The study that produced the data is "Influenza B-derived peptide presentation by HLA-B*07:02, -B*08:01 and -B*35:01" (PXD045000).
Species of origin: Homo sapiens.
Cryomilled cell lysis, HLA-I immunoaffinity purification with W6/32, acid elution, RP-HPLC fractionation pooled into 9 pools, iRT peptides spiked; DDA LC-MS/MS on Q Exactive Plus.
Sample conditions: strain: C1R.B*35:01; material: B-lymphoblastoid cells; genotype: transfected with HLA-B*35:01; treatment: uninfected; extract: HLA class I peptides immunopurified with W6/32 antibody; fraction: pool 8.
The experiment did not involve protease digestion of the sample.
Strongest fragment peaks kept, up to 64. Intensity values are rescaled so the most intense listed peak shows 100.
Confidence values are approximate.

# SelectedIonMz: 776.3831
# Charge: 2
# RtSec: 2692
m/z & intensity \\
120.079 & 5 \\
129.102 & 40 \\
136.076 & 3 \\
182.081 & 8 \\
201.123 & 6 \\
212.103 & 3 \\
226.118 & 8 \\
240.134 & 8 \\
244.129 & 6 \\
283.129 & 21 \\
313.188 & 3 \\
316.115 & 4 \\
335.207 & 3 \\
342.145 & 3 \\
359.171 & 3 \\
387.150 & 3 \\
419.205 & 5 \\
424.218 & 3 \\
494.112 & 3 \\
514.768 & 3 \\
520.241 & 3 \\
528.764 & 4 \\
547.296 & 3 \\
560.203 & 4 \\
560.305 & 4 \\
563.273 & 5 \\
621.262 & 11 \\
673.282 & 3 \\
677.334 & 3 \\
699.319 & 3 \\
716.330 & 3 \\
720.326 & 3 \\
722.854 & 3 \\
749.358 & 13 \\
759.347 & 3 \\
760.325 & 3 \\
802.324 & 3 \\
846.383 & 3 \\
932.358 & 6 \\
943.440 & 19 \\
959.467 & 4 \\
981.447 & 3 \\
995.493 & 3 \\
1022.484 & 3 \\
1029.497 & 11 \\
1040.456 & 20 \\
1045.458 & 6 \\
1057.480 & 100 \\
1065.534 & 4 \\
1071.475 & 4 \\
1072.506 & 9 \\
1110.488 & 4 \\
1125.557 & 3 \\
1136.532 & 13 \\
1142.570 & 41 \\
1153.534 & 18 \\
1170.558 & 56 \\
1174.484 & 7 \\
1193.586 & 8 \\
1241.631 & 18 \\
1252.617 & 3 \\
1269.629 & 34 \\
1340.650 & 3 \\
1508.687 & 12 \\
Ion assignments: [(182.081, "y1"), (283.129, "y2"), (1065.534, "y9"), (1193.586, "y10"), (1340.650, "y11"), (212.103, "b2"), (359.171, "b3"), (943.440, "b8"), (1057.480, "b9"), (1170.558, "b10"), (1269.629, "b11"), (342.145, "b3-NH3"), (1040.456, "b9-NH3"), (520.241, "b9-H2O^2"), (1153.534, "b10-NH3"), (1252.617, "b11-NH3"), (677.334, "b12-NH3^2"), (1142.570, "a10"), (1241.631, "a11"), (201.123, "internal VT"), (120.079, "immonium F"), (136.076, "immonium Y")]
Rank 1: NPFQERGNNIVTY (prob. 0.99)
Mods: none | Calculated monoisotopic mass: 1550.7478 Da | Precursor error: +2.5 ppm | Cleavages seen: 8 of 12 | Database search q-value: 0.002 | Taxon: Homo sapiens | Measured neutral mass: 1550.752 Da | Order taken from the database: N1-P2, E5-N8